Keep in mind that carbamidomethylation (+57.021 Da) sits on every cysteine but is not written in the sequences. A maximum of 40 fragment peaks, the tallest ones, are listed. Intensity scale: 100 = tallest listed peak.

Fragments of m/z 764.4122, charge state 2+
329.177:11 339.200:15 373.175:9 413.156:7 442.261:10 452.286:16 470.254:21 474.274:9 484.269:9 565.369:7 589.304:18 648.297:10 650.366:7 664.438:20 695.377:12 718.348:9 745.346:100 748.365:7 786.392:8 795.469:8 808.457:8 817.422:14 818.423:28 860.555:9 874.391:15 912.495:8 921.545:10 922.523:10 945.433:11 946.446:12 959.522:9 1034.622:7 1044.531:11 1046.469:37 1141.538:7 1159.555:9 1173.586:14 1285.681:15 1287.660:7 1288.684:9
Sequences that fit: {"LQLENIVEDLWR": "99%"}
Chemical formula: C69H110N18O21
Calculated mass: 1526.8093 Da
Error: +0.4 ppm
Share of listed intensity explained: 16%
Bond coverage: 6 of 11
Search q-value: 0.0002
Protein match: Dynein regulatory complex subunit 2 (Ccdc65, Q8VHI7)
Peak assignments: y3 at 474.27 | y4 at 589.30 | y5 at 718.35 | y6 at 817.42 | y8 at 1044.53 | y9 at 1173.59 | b4 at 484.27 | y7-H2O at 912.50

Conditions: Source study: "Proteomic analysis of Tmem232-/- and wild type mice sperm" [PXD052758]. In terms of species, the sample is from Mus musculus. Sample conditions: material: sperm from caudal epididymis; time: 8 weeks old; multiplexed genotypes: Tmem232 knockout and wild type. Peptides were produced with trypsin as the protease. Instrument used: timsTOF Pro. Where isotope peaks gave a fragment's charge, it was converted to its singly charged m/z.